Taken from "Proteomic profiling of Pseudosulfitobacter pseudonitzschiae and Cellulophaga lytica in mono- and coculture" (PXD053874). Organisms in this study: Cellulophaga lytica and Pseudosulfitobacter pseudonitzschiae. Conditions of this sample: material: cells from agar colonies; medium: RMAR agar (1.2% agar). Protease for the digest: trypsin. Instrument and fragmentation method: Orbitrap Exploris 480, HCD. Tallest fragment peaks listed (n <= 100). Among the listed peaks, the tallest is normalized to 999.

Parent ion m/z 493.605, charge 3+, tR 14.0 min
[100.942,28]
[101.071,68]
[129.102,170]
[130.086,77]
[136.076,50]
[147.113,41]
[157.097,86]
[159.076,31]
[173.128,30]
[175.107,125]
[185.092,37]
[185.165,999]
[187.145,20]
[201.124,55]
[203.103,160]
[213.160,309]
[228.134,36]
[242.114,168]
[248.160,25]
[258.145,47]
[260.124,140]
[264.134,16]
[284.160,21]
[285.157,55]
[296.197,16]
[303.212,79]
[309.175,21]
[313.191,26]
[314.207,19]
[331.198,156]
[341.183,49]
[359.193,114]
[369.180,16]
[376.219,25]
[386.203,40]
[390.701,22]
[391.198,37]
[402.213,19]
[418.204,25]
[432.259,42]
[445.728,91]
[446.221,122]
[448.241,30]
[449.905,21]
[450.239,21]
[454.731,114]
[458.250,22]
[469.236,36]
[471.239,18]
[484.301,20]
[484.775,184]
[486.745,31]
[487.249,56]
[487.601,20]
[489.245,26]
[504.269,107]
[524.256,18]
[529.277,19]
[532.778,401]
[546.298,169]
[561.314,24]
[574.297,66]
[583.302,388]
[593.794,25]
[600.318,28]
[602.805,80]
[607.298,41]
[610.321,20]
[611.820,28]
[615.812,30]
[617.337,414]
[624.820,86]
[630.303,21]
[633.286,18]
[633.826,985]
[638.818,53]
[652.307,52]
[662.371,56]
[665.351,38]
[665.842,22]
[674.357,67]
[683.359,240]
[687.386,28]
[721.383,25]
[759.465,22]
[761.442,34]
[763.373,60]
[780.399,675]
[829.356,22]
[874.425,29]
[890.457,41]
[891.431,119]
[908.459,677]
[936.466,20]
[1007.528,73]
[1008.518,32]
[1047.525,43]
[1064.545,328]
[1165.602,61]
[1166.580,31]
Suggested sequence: IVTTGVQYANERK (very high, 99%)
Modified residues: none | Molecular formula: C64H107N19O21 | Monoisotopic mass: 1477.7889 Da | Backbone bonds with an ion: 12 of 12 | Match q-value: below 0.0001 | Stretches of unproven order: none
Annotation: 101.07 (imm. Q); 129.10 (y(1)-H2O); 130.09 (y(1)-NH3); 136.08 (imm. Y); 147.11 (y(1)); 157.10 (internal-GV); 159.08 (internal-TG); 173.13 (internal-VT-CO); 175.11 (internal-TT-CO); 185.09 (internal-TT-H2O); 185.17 (a(2)); 201.12 (internal-VT); 203.10 (internal-TT); 213.16 (b(2)); 228.13 (internal-VQ); 242.11 (internal-TTG-H2O); 258.15 (internal-TGV); 260.12 (internal-TTG); 285.16 (internal-GVQ); 296.20 (b(3)-H2O); 303.21 (y(2)); 309.18 (y(5)++); 314.21 (b(3)); 359.19 (internal-VTTG); 386.20 (internal-TGVQ); 390.70 (y(6)++); 391.20 (internal-VQY); 432.26 (y(3)); 445.73 (y(7)-H2O++); 446.22 (y(7)-NH3++); 454.73 (y(7)++); 487.60 (precursor-H2O+++); 504.27 (y(8)++); 529.28 (y(4)-NH3); 532.78 (y(9)++); 546.30 (y(4)); 574.30 (y(10)-H2O++); 583.30 (y(10)++); 600.32 (y(5)-NH3); 617.34 (y(5)); 624.82 (y(11)-H2O++); 633.83 (y(11)++); 674.36 (y(12)-H2O++); 683.36 (y(12)++); 763.37 (y(6)-NH3); 780.40 (y(6)); 890.46 (y(7)-H2O); 891.43 (y(7)-NH3); 908.46 (y(7)); 1007.53 (y(8)); 1047.53 (y(9)-NH3); 1064.55 (y(9)); 1165.60 (y(10))